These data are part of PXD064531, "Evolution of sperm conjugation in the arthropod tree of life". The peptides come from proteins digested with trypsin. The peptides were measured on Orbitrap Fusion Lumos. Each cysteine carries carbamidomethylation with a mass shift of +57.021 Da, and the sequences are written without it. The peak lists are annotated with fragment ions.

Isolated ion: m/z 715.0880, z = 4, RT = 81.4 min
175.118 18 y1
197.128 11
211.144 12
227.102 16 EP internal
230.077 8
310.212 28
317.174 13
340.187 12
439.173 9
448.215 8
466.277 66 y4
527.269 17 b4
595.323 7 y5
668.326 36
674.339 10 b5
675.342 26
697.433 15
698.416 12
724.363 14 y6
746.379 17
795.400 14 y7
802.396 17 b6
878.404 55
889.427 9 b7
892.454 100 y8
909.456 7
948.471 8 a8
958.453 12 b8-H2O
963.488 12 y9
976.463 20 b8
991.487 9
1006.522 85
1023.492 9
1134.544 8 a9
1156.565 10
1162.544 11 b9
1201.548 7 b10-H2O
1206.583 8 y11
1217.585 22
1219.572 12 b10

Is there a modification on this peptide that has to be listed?
Negative.

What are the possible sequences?
RNQQFQSSWGFGDLDQAPAEEPPPR
Probability correct: 0.99

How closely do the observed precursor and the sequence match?
Error in ppm: +0.5 (calculated m/z 715.0877).

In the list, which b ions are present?
b4, b5, b6, b7, b8, b9 and b10.